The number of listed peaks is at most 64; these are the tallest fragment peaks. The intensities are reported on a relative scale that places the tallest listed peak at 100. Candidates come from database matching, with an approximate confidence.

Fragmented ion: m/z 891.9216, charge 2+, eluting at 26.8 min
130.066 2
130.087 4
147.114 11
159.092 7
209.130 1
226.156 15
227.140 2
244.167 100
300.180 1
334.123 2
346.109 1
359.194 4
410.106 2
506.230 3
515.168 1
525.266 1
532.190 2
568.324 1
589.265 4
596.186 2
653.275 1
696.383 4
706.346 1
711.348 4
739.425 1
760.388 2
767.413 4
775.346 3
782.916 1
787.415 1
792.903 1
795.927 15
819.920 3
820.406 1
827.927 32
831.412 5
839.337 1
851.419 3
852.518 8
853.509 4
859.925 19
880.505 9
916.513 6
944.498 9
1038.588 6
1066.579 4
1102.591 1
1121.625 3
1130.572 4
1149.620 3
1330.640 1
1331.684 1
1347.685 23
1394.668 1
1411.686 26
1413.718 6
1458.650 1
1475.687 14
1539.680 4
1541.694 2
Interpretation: RM(+15.99)NTLQAIWM(+31.99)MDPK
Match confidence: 45%
Other contenders: RM(+15.99)NTLQAIWMM(+31.99)DPK, 40%
These differ only in where the modification sits.
Species: Homo sapiens
Peak annotations under the best match:
y_1-NH3 130.09
y_1 147.11
W immonium 159.09
y_2-H2O 226.16
y_2-NH3 227.14
y_2 244.17
y_3 359.19
int(M(+31.99)MD) 410.11
b_5-CH4SO 568.32
int(WM(+31.99)MD) 596.19
y_5 653.28
b_6-CH4SO 696.38
b_6 760.39
b_7 831.41
y_6 839.34
prec-CH4SO^2+ 859.93
b_8-CH4SO 880.51
a_8 916.51
b_8 944.50
b_9-CH4SO 1066.58
a_9 1102.59
b_9 1130.57
b_12-CH4SO 1475.69
b_12 1539.68

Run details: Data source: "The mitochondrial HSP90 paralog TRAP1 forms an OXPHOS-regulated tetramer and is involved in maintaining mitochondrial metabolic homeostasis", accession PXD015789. The sample originates from Homo sapiens. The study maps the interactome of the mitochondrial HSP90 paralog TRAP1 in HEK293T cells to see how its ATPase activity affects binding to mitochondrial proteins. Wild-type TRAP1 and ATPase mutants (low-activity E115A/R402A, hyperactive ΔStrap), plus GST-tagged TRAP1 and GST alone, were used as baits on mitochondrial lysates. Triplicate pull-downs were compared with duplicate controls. Experimental condition: strain: HEK293T; material: mitochondrial lysate pull-down; treatment: bait: TRAP1 E115A/R402A (low ATPase). Digestion of the proteins employed trypsin. The peptide ions were fragmented by HCD; the mass spectrometer was Q Exactive.